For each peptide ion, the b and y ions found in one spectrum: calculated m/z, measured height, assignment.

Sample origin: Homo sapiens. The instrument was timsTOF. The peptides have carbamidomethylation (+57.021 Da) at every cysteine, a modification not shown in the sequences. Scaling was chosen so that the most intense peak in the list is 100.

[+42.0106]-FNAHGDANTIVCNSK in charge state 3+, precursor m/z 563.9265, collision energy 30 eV
234.145 [32.67] <y2>
348.188 [30.15] <y3>
435.180 [74.85] <b8++>
485.704 [100.00] <b9++>
508.218 [48.24] <y4>
512.225 [29.64] <b4>
569.247 [13.56] <b5>
607.287 [76.90] <y5>
671.796 [49.76] <b12++>
684.274 [33.15] <b6>
720.371 [19.59] <y6>
750.847 [62.79] <y14++>
755.311 [48.75] <b7>
772.333 [36.18] <b14++>
821.419 [43.73] <y7>
869.354 [44.73] <b8>
935.461 [20.10] <y8>
970.401 [28.64] <b9>

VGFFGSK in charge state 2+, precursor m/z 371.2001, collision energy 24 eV
234.145 [30.10] <y2>
291.166 [69.09] <y3>
304.166 [19.63] <b3>
438.235 [28.27] <y4>
508.255 [30.88] <b5>
585.303 [31.67] <y5>
595.287 [17.02] <b6>
642.325 [100.00] <y6>

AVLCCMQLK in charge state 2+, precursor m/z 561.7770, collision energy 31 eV
260.197 [51.03] <y2>
284.197 [48.97] <b3>
444.228 [77.54] <b4>
519.296 [99.32] <y4>
679.327 [100.00] <y5>
839.357 [55.08] <y6>
952.441 [49.66] <y7>
1051.510 [26.54] <y8>

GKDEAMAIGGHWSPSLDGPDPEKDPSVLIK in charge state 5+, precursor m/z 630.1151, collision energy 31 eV
408.700 [100.00] <b8++>
430.193 [50.78] <b4>
501.230 [66.31] <b5>
563.329 [35.84] <y10++>
620.843 [47.58] <y11++>
627.290 [48.66] <b12++>
632.271 [29.96] <b6>
656.434 [13.37] <y6>
669.369 [46.00] <y12++>
670.806 [86.62] <b13++>
697.880 [22.46] <y13++>
703.308 [47.07] <b7>
755.393 [58.84] <y14++>
762.849 [69.53] <b15++>
771.461 [59.91] <y7>
816.392 [26.73] <b8>
876.904 [69.53] <b17++>
899.556 [20.85] <y8>
947.494 [37.96] <y18++>
1067.494 [23.00] <b11>
1125.651 [37.96] <y10>